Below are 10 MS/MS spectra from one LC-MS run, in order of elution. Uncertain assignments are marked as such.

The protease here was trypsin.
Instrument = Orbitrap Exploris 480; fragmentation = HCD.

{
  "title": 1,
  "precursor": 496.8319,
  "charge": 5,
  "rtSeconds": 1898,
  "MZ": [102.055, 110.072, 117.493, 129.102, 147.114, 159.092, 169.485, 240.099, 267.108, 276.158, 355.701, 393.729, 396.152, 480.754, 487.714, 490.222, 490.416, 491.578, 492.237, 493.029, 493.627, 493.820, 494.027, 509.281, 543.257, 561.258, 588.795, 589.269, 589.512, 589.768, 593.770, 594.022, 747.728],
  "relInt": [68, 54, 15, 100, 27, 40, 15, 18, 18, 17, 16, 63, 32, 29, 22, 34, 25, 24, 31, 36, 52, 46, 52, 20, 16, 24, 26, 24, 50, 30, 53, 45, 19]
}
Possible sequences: not identified

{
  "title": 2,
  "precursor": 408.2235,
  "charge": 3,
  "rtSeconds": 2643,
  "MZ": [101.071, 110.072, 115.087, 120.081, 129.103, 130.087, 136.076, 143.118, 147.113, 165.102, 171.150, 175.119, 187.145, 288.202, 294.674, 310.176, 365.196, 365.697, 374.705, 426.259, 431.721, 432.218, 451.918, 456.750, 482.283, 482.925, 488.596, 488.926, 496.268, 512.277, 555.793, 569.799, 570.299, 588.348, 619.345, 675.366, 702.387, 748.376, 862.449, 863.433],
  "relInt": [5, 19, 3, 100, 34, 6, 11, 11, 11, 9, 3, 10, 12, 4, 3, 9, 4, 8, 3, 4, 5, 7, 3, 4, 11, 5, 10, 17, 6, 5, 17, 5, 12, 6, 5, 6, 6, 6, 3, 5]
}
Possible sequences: no peptide assigned

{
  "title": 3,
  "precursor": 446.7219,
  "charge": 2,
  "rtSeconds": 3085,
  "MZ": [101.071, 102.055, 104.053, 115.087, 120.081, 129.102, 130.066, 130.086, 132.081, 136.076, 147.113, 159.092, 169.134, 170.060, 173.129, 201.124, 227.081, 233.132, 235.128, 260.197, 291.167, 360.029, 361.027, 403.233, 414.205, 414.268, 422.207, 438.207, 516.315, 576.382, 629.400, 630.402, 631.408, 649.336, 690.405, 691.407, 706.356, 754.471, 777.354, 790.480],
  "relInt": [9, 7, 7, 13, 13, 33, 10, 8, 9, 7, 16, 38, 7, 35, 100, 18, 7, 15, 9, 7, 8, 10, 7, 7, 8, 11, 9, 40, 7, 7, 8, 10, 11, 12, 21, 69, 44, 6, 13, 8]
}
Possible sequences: {"WGGGIMGSK": 0.95}
Molecular formula: C39H61N11O11S; Calculated monoisotopic mass: 891.4273 Da; Mass error: +2.2 ppm; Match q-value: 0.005; Residues whose order the peaks leave open: G3-I5, G7-S8
Explained peaks: immonium M = 104.053; y1-H2O = 129.102; y1-NH3 = 130.086; y1 = 147.113; immonium W = 159.092; y3 = 291.167; y4 = 422.207; precursor-NH3^2 = 438.207; y7 = 649.336; y8 = 706.356

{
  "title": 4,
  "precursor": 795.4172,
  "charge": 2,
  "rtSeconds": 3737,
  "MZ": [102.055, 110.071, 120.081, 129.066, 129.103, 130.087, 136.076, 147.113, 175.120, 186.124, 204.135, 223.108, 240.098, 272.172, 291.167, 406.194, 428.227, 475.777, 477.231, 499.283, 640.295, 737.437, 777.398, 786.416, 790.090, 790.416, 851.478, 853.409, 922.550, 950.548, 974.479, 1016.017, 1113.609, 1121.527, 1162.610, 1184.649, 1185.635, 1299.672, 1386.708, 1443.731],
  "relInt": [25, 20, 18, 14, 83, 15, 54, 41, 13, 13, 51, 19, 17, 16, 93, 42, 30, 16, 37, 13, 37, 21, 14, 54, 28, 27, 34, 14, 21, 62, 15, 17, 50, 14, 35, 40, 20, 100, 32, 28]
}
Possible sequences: no peptide assigned

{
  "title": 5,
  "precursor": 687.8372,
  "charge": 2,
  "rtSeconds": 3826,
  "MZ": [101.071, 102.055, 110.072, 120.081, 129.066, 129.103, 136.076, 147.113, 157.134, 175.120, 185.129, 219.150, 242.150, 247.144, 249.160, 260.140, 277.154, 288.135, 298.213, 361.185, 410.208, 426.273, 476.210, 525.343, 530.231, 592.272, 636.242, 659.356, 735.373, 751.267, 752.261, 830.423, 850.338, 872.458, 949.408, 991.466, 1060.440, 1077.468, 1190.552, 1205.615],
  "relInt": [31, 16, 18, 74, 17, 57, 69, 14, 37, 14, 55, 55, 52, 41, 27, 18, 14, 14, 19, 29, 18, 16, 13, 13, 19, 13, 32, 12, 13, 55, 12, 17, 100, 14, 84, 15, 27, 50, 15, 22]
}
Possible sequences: unassigned

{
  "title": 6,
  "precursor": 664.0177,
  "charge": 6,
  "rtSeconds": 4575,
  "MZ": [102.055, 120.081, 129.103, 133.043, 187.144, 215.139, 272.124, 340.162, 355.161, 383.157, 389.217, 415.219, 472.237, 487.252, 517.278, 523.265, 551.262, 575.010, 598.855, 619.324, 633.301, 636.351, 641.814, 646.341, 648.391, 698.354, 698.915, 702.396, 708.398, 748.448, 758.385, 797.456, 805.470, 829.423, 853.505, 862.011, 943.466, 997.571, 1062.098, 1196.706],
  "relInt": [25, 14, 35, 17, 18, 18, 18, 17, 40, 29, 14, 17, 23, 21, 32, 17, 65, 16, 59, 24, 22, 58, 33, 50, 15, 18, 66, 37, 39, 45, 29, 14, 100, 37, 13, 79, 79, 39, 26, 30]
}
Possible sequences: no confident match

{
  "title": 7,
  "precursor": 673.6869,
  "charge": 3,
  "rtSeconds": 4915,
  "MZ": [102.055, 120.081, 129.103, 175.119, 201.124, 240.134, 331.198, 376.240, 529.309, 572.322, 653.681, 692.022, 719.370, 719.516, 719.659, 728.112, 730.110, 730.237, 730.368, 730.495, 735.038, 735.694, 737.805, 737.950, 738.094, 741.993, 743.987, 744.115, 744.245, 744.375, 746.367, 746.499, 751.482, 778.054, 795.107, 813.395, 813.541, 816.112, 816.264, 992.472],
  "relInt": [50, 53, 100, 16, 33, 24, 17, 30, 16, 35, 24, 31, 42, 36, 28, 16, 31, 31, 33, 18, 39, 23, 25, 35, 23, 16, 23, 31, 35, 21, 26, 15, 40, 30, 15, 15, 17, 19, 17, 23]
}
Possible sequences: {"KANFLSSEDFEPPLIPSK": 0.60}
Explained peaks: immonium E = 102.055; immonium F = 120.081; y1-H2O = 129.103; y3 = 331.198; y7^2 = 376.240; y7 = 751.482; b9 = 992.472

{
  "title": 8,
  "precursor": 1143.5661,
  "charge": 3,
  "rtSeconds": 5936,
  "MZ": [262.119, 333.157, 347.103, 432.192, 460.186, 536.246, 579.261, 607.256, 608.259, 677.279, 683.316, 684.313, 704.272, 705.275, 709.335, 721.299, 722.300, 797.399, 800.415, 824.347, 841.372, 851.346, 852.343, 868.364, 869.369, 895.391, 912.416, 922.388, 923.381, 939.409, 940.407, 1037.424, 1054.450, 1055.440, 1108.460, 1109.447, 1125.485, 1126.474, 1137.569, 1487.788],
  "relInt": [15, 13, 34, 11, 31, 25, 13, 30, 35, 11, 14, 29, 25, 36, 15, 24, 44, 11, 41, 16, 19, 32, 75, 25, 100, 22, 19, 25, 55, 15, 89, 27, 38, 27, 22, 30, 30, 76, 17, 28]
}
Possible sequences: unidentified

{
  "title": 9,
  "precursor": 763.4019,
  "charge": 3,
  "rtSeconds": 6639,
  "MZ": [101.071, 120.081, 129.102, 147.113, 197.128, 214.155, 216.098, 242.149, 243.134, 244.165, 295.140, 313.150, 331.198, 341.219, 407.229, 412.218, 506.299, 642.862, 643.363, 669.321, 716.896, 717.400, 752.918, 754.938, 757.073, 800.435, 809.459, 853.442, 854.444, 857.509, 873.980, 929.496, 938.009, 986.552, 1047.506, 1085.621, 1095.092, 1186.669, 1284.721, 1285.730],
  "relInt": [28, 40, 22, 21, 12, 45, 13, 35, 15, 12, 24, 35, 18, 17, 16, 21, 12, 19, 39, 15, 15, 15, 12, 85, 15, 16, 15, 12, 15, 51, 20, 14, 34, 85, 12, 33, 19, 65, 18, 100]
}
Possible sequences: no peptide assigned
Part of the spectrum fits: QIVTVEGGLSVISPK (2+), giving y1 = 147.113; b2 = 242.149; y2 = 244.165; y3 = 331.198; b3 = 341.219; y9 = 857.509; y10 = 986.552; y11 = 1085.621; y12 = 1186.669; y13 = 1285.730

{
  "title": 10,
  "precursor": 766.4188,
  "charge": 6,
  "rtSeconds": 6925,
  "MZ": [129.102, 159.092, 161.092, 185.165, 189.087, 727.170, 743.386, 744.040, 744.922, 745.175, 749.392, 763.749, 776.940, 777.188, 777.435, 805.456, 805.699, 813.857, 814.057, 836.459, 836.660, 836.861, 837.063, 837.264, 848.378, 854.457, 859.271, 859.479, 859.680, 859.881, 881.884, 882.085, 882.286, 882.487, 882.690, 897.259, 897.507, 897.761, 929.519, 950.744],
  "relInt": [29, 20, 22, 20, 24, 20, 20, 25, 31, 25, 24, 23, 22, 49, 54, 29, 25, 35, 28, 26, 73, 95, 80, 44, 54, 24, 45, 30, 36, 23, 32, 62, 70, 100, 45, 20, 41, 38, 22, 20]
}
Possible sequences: unidentified